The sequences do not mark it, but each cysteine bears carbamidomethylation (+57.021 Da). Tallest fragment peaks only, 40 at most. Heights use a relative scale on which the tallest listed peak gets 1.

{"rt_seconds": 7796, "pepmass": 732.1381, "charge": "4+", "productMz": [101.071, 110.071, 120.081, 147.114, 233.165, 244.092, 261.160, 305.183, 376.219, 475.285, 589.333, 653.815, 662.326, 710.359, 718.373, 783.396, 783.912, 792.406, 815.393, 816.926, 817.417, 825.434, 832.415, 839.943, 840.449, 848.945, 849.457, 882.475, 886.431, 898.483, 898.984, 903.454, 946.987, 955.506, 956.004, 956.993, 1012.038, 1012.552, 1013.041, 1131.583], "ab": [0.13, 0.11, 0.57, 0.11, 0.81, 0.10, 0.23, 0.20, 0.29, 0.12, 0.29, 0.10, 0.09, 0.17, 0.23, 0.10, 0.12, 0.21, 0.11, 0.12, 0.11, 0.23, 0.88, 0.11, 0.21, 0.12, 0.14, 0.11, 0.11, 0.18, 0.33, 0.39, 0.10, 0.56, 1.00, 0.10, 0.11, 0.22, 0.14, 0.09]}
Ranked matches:
- FIQGSLLDKEDLHSLVNIANENVASAK, probability 99%
PTMs: none
Elemental formula: C128H209N35O43
Error: -0.4 ppm
Share of listed intensity explained: 84%
Cleavages seen: 16 of 26
Neutral mass: 2924.523 Da
Residues whose order the peaks leave open: F1-I2, Q3-E10, H13-S14, S25-A26
Peaks accounted for: Q immonium 101.071 | H immonium 110.071 | F immonium 120.081 | y1 147.114 | a2 233.165 | internal-NE 244.092 | b2 261.160 | y3 305.183 | y4 376.219 | y5 475.285 | y6 589.333 | y7 718.373 | b14-18^2 783.396 | y15^2 783.912 | b14^2 792.406 | y8-17 815.393 | y8 832.415 | b15-18^2 839.943 | y16^2 840.449 | b15^2 848.945 | y9-17 886.431 | b16^2 898.483 | b16^2 isotope 898.984 | y9 903.454 | b17-17^2 946.987 | b17^2 955.506 | b17^2 isotope 956.004 | b18^2 1012.038 | b10 1131.583

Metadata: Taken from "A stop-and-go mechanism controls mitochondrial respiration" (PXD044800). The sample was taken from Saccharomyces cerevisiae. The protein sample was treated with trypsin for digestion. Measurements were performed with Orbitrap Exploris 480 as the instrument.